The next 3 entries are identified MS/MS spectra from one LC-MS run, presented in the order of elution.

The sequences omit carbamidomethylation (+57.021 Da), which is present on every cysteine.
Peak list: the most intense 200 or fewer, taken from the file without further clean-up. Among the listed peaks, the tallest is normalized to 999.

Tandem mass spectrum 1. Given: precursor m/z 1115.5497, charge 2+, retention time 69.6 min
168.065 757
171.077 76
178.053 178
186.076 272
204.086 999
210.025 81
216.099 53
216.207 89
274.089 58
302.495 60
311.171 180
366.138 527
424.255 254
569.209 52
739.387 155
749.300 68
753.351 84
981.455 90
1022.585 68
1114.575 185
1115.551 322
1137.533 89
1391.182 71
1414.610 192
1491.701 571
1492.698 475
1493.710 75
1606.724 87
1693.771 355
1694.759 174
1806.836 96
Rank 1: PVNLLSDPEQGVEVTGQYER (confidence 0.90)
Fragment matches: 753.351 y6, 981.455 y8, 1137.533 y10, 1491.701 y13, 1606.724 y14, 1693.771 y15, 1806.836 y16, 311.171 b3, 424.255 b4, 739.387 b7, 1115.551 parent^2, 1492.698 y13 M+1, 1493.710 y13 M+2

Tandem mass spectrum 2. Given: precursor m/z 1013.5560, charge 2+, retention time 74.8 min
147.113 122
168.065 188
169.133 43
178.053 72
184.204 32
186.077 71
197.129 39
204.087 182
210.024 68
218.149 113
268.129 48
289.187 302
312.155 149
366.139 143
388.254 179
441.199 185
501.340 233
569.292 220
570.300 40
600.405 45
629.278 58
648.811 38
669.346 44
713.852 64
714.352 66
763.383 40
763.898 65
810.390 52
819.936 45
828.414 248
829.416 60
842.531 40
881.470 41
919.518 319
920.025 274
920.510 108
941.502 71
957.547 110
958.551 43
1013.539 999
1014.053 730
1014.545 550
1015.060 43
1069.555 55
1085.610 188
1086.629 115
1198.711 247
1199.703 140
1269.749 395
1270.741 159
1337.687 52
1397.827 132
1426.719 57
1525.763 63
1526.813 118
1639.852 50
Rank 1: TSPVDEKALQDQ(deam)LVLVAAK (confidence 0.95)
Fragment matches: 147.113 y1, 218.149 y2, 289.187 y3, 388.254 y4, 501.340 y5, 600.405 y6, 842.531 y8, 957.547 y9, 1085.610 y10, 1198.711 y11, 1269.749 y12, 1397.827 y13, 919.518 y17^2, 629.278 b6, 828.414 b8, 941.502 b9, 1069.555 b10, 1426.719 b13, 713.852 b13^2, 1525.763 b14, 763.383 b14^2, 819.936 b15^2, 268.129 b3-H2O, 810.390 b8-H2O, 648.811 b12-NH3^2, 169.133 int(PV-CO), 197.129 int(PV), 312.155 int(PVD), 441.199 int(PVDE), 569.292 int(PVDEK), 570.300 int(PVDEK) M+1, 714.352 b13^2 M+1, 829.416 b8 M+1, 920.025 y17^2 M+1, 958.551 y9 M+1

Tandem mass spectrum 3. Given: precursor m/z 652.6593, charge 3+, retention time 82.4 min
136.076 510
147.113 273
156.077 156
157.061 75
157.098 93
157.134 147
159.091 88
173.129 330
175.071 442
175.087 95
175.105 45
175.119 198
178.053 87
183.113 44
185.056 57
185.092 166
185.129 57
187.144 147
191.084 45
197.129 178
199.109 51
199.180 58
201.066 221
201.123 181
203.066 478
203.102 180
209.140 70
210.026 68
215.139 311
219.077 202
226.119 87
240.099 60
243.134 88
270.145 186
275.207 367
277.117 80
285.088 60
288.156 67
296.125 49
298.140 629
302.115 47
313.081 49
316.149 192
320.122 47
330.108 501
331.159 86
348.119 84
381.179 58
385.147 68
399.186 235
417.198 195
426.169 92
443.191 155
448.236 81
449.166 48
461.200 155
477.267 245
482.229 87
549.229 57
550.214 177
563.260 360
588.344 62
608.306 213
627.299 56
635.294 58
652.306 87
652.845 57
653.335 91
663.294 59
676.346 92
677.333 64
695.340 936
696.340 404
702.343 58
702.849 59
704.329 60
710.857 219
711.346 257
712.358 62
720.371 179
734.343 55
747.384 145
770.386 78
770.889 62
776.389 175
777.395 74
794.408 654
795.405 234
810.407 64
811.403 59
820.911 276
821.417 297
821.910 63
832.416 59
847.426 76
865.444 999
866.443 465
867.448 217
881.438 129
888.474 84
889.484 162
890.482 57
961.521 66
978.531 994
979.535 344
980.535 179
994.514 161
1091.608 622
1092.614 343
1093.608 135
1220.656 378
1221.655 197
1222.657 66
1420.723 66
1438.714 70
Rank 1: DSITTW(diox)EILAVSMSDKK (confidence 0.90)
Fragment matches: 147.113 y1, 275.207 y2, 477.267 y4, 608.306 y5, 695.340 y6, 794.408 y7, 865.444 y8, 978.531 y9, 1091.608 y10, 1220.656 y11, 1438.714 y12, 770.386 y13^2, 820.911 y14^2, 203.066 b2, 316.149 b3, 417.198 b4, 677.333 y6-H2O, 776.389 y7-H2O, 847.426 y8-H2O, 1420.723 y12-H2O, 710.857 y12-H2O^2, 711.346 y12-NH3^2, 185.056 b2-H2O, 298.140 b3-H2O, 399.186 b4-H2O, 175.071 a2, 288.156 a3, 157.134 int(LA-CO), 173.129 int(SI-CO), 183.113 int(SI-H2O), 185.092 int(TT-H2O), 185.129 int(LA), 187.144 int(IT-CO), 197.129 int(IT-H2O), 201.123 int(SI), 203.102 int(TT), 215.139 int(IT), 243.134 int(EI), 302.115 int(TW(diox)-H2O), 320.122 int(TW(diox)), 330.108 int(W(diox)E-H2O), 331.159 int(SDK), 348.119 int(W(diox)E), 443.191 int(W(diox)EI-H2O), 449.166 int(TW(diox)E), 461.200 int(W(diox)EI), 550.214 int(TTW(diox)E), 159.091 imm. W, 696.340 y6 M+1, 770.889 y13^2 M+1, 777.395 y7-H2O M+1, 795.405 y7 M+1, 821.417 y14^2 M+1, 866.443 y8 M+1, 867.448 y8 M+2, 979.535 y9 M+1, 980.535 y9 M+2, 1092.614 y10 M+1, 1093.608 y10 M+2, 1221.655 y11 M+1, 1222.657 y11 M+2

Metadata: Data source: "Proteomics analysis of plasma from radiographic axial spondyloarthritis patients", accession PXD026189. The biological material was derived from Homo sapiens. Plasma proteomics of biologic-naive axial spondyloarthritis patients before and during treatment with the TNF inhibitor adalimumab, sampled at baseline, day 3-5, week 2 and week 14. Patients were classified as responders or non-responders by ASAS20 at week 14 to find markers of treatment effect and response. Peptides were produced with trypsin as the protease. Instrument used: Q Exactive HF.